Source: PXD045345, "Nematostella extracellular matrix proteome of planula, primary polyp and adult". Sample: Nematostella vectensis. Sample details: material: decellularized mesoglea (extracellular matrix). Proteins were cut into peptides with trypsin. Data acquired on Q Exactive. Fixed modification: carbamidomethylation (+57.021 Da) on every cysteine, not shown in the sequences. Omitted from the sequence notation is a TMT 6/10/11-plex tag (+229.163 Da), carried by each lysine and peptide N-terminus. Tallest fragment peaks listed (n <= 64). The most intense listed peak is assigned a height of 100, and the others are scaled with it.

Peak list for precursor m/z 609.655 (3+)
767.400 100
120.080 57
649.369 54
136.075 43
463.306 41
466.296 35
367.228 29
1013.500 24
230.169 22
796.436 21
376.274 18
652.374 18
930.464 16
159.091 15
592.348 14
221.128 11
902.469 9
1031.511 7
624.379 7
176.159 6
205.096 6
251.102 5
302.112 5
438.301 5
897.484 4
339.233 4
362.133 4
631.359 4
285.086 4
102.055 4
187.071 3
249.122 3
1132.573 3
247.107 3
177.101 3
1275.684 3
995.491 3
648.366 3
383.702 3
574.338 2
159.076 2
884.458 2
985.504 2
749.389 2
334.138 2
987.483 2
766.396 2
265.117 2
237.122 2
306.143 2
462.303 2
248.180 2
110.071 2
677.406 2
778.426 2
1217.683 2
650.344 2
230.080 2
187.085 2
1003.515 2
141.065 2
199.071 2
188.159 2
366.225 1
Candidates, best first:
1) HVWDYTFGESK - 99%
Modified residues: only the fixed ones | Elemental formula: C80[13C]8H125N17[15N]2O23 | Cleavages seen: 10 of 10 | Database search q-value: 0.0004 | Source protein: Uncharacterized protein (NEMVEDRAFT_v1g186733, A7S7W1) | Protein positions: 87-97 | Precursor neutral mass: 1825.943 Da
Annotation: 767.40 is b4, 120.08 is imm(F), 649.37 is y4, 136.08 is imm(Y), 463.31 is y2, 466.30 is b2, 367.23 is b1, 1013.50 is b6-H2O, 230.17 is cleaved tag, 796.44 is y5, 376.27 is y1, 652.37 is b3, 930.46 is b5, 159.09 is imm(W), 592.35 is y3, 221.13 is TF-CO internal, 902.47 is a5, 1031.51 is b6, 624.38 is a3, 205.10 is FG internal, 302.11 is WD internal, 438.30 is a2, 897.48 is y6, 339.23 is a1, 631.36 is y4-H2O, 102.06 is imm(E), 187.07 is GE internal, 249.12 is TF internal, 247.11 is YT-H2O internal, 177.10 is FG-CO internal, 574.34 is y3-H2O, 159.08 is GE-CO internal, 749.39 is b4-H2O, 334.14 is FGE internal, 265.12 is YT internal, 237.12 is YT-CO internal, 306.14 is TFG internal, 110.07 is imm(H), 778.43 is y5-H2O, 1003.52 is a6